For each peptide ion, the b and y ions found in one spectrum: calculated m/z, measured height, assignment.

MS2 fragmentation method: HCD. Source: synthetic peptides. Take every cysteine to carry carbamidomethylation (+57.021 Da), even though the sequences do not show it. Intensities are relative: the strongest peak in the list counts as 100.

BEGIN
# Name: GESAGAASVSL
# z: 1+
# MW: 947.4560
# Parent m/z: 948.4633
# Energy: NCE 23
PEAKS
(187.071,1.4) (b2)
(219.134,2.9) (y2)
(318.202,2.9) (y3)
(345.140,1.4) (b4)
(402.162,1.4) (b5)
(405.234,2.9) (y4)
(473.199,18.8) (b6)
(476.271,13.0) (y5)
(544.236,60.9) (b7)
(547.309,5.8) (y6)
(604.330,15.9) (y7)
(631.268,52.2) (b8)
(675.367,8.7) (y8)
(730.337,100.0) (b9)
(762.399,13.0) (y9)
(817.369,39.1) (b10)
END

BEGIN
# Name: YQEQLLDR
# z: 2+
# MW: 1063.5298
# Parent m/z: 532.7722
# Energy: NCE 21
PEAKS
(175.119,6.0) (y1)
(290.146,9.0) (y2)
(292.129,68.0) (b2)
(403.230,14.0) (y3)
(421.172,11.0) (b3)
(451.241,13.0) (y7++)
(516.314,12.0) (y4)
(549.230,6.0) (b4)
(644.373,20.0) (y5)
(662.314,5.0) (b5)
(773.415,100.0) (y6)
(775.398,3.0) (b6)
(890.425,3.0) (b7)
(901.474,5.0) (y7)
END

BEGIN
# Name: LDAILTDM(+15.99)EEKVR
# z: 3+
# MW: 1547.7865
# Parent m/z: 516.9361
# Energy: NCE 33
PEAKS
(175.119,15.0) (y1)
(229.118,76.0) (b2)
(274.187,7.0) (y2)
(300.155,64.0) (b3)
(402.282,11.0) (y3)
(404.205,14.0) (y6++)
(413.239,9.0) (b4)
(461.719,18.0) (y7++)
(512.242,62.0) (y8++)
(531.325,10.0) (y4)
(568.784,100.0) (y9++)
(625.326,23.0) (y10++)
(660.367,11.0) (y5)
(660.845,31.0) (y11++)
(718.359,23.0) (y12++)
(807.403,10.0) (y6)
(922.430,18.0) (y7)
(1023.478,31.0) (y8)
(1136.562,15.0) (y9)
END

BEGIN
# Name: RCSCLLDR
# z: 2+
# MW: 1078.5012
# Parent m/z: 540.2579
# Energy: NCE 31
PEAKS
(175.119,100.0) (y1)
(290.146,4.0) (y2)
(317.139,1.0) (b2)
(339.147,1.0) (b5++)
(403.230,2.0) (y3)
(404.171,2.0) (b3)
(516.314,2.0) (y4)
(564.202,11.0) (b4)
(676.345,4.0) (y5)
(677.286,24.0) (b5)
(763.377,16.0) (y6)
(790.370,21.0) (b6)
(905.397,90.0) (b7)
(923.407,35.0) (y7)
END

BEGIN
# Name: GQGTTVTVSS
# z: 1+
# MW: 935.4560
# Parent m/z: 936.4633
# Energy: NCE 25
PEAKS
(344.156,9.4) (b4)
(393.198,11.3) (y4)
(445.204,17.0) (b5)
(544.273,77.3) (b6)
(645.320,49.0) (b7)
(744.389,100.0) (b8)
(751.383,11.3) (y8)
(831.421,20.8) (b9)
END

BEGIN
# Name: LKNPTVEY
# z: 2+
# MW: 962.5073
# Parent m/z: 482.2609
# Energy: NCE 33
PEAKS
(182.081,100.0) (y1)
(242.186,13.0) (b2)
(277.668,3.0) (b5++)
(311.124,3.0) (y2)
(356.229,15.0) (b3)
(453.282,1.0) (b4)
(554.330,8.0) (b5)
(608.293,5.0) (y5)
(653.398,13.0) (b6)
(722.336,1.0) (y6)
(782.441,9.0) (b7)
(850.430,7.0) (y7)
END

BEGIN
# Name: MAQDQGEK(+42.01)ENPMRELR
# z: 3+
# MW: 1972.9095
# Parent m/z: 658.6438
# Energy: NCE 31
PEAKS
(175.119,6.0) (y1)
(203.085,13.0) (b2)
(288.203,14.0) (y2)
(331.143,6.0) (b3)
(401.224,6.0) (y6++)
(417.246,4.0) (y3)
(446.170,4.0) (b4)
(458.245,10.0) (y7++)
(522.766,11.0) (y8++)
(607.819,21.0) (y9++)
(672.340,11.0) (y10++)
(700.851,73.0) (y11++)
(764.880,59.0) (y12++)
(822.394,100.0) (y13++)
(886.423,66.0) (y14++)
(915.483,1.0) (y7)
(921.942,54.0) (y15++)
END